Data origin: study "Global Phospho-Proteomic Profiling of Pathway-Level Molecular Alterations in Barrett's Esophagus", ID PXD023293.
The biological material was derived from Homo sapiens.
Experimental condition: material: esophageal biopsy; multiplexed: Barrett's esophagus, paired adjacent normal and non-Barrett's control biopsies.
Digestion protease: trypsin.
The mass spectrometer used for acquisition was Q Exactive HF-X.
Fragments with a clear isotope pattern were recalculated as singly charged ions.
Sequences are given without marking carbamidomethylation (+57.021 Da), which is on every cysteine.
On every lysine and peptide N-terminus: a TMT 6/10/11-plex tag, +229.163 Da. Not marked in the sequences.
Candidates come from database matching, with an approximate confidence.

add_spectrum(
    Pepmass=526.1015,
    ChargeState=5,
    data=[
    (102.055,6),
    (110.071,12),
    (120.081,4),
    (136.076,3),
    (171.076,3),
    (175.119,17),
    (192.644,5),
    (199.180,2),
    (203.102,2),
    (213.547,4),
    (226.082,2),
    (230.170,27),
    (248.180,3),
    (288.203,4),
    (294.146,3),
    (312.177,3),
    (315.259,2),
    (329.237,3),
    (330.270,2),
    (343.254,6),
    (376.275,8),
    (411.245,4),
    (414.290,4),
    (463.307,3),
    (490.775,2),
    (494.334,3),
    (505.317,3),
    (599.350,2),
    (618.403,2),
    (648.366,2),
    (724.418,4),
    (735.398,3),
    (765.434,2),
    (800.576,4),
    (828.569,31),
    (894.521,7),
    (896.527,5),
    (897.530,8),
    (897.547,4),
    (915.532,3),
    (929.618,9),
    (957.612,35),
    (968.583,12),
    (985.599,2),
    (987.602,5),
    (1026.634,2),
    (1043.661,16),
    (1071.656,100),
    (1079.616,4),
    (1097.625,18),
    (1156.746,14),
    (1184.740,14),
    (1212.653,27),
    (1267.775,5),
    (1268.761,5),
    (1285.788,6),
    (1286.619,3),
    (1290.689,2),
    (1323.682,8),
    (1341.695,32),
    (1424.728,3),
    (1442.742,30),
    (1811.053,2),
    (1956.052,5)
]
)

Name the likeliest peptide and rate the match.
{"LAGKENITEDEAKEVHR": "99%"}

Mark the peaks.
  102.055 Imm-E
  110.071 Imm-H
  175.119 y1
  230.170 cleaved tag
  312.177 y2
  315.259 a1
  343.254 b1
  411.245 y3
  414.290 b2
  765.434 b10 2+
  800.576 a4
  828.569 b4
  897.547 y5
  929.618 a5
  957.612 b5
  968.583 y6
  1043.661 a6
  1071.656 b6
  1079.616 y7-H2O
  1097.625 y7
  1156.746 a7
  1184.740 b7
  1212.653 y8
  1267.775 b8-H2O
  1268.761 b8-NH3
  1285.788 b8
  1323.682 y9-H2O
  1341.695 y9
  1424.728 y10-H2O
  1442.742 y10

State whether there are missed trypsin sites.
2 found, after K4 and K13.